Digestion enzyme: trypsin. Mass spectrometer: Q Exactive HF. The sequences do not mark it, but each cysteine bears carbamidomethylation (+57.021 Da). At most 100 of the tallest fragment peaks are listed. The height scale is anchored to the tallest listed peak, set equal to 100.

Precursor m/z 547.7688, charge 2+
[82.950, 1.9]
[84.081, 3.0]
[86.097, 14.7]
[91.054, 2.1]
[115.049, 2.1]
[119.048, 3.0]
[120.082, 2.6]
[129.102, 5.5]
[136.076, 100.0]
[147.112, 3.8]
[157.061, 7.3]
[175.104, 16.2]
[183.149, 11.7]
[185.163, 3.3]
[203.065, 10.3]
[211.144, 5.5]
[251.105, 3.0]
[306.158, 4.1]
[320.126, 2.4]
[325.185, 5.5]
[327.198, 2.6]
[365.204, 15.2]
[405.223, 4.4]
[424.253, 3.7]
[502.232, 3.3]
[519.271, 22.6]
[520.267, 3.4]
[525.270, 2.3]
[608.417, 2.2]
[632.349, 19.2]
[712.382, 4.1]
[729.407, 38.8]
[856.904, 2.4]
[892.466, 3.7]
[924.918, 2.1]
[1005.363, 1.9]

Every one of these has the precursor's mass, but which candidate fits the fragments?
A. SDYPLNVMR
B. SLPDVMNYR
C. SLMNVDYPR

A fits best. b and y ions that find a matching peak: 8 for A, 0 for B and 0 for C.

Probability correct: 99%
Peak annotations: 136.08 (imm Y), 729.41 (y6), 519.27 (y4), 632.35 (y5), 365.20 (y6(2+)), 86.10 (imm L/I), 183.15 (internal PL-28), 203.07 (b2), 325.19 (internal PLN), 211.14 (internal PL), 405.22 (y3), 306.16 (y2), 712.38 (y6-17), 892.47 (y7), 424.25 (internal PLNV), 502.23 (y4-17), 327.20 (internal LNV)